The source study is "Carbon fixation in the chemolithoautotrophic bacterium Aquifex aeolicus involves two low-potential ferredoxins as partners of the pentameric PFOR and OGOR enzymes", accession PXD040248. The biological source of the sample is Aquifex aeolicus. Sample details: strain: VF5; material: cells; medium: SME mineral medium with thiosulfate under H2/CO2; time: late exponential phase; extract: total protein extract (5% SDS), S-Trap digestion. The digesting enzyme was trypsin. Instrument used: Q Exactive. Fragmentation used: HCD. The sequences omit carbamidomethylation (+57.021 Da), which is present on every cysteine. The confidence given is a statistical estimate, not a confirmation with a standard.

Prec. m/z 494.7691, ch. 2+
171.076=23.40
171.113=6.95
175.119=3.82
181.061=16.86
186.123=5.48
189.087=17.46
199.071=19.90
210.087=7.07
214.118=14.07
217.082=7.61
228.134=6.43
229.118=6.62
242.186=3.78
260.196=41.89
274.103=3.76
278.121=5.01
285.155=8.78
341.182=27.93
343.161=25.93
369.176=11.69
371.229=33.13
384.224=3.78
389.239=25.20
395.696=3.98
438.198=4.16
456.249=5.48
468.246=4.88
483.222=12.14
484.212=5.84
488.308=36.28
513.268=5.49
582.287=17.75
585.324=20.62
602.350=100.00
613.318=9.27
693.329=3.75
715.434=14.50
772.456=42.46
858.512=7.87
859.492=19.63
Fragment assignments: [(171.113, "int(GL)"), (186.123, "int(NV-CO)"), (189.087, "a2"), (199.071, "b2-H2O"), (214.118, "int(NV)"), (217.082, "b2"), (228.134, "int(LN)"), (229.118, "int(VE)"), (242.186, "y2-H2O"), (260.196, "y2"), (274.103, "b3"), (285.155, "int(GLN)"), (343.161, "int(NVE)"), (369.176, "b4-H2O"), (371.229, "y3-H2O"), (384.224, "int(GLNV)"), (389.239, "y3"), (456.249, "int(LNVE)"), (483.222, "b5-H2O"), (488.308, "y4"), (582.287, "b6-H2O"), (585.324, "y5-NH3"), (602.350, "y5"), (715.434, "y6"), (772.456, "y7"), (859.492, "y8")]
Candidates, best first:
1) ESGLNVEIK [0.99]
Precursor error: -0.0 ppm
Cleavages seen: 7 of 8
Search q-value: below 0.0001
Organism: Aquifex aeolicus
Measured neutral mass: 987.524 Da
Order not shown by the fragments: I8-K9